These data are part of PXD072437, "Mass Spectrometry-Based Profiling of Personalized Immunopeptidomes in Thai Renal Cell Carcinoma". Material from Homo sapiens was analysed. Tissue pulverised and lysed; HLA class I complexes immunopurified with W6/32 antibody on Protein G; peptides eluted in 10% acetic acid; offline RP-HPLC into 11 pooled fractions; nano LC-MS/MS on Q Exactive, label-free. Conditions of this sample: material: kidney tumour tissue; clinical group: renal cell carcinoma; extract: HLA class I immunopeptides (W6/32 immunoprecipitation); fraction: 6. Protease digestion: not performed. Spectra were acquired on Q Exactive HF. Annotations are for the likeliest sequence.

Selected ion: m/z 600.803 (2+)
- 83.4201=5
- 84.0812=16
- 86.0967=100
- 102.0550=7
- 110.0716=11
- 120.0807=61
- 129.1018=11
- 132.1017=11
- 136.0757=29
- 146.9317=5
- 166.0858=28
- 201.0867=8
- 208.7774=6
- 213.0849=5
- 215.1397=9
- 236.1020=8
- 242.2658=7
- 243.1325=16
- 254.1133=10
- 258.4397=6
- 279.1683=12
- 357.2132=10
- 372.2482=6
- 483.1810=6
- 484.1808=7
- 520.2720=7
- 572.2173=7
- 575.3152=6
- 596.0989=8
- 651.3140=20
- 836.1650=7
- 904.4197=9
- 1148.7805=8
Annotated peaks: y1 166.09, y2 279.17, b3 357.21, b4 520.27, b5 651.31, b8-H2O 904.42, imm(K-NH3) 84.08, imm(L/I) 86.10, imm(E) 102.06, imm(F) 120.08, imm(Y) 136.08
Leading candidate: KEVYMPSSIF, high
Mods: none; Chemical formula: C56H85N11O16S; Theoretical neutral mass: 1199.5896 Da; Share of listed intensity explained: 63%; Bond coverage: 5 of 9; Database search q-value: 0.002